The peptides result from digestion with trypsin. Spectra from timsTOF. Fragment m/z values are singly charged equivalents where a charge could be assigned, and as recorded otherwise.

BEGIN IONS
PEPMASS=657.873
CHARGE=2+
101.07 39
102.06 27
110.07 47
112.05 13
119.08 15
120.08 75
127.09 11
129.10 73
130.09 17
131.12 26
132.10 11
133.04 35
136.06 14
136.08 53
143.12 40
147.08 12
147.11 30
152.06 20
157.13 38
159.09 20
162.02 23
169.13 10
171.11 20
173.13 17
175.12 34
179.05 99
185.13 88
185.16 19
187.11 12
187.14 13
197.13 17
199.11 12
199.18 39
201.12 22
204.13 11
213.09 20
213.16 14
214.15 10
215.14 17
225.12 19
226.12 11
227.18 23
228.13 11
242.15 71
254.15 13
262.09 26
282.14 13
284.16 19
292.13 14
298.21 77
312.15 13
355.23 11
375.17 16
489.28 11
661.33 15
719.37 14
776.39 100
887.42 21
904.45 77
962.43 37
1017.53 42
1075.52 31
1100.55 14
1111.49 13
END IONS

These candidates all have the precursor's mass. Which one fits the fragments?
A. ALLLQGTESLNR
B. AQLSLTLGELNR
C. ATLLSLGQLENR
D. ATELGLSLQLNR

The peptide is ALLLQGTESLNR (A). Count the b and y ions that match: 7 for A, 1 for B, 1 for C and 1 for D.

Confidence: 0.99
Peaks accounted for: 101.07 -> imm Q | 102.06 -> imm E | 157.13 -> a2 | 175.12 -> y1 | 185.13 -> b2 | 298.21 -> b3 | 355.23 -> int LLQ | 719.37 -> y6 | 776.39 -> y7 | 887.42 -> y8-NH3 | 904.45 -> y8 | 1017.53 -> y9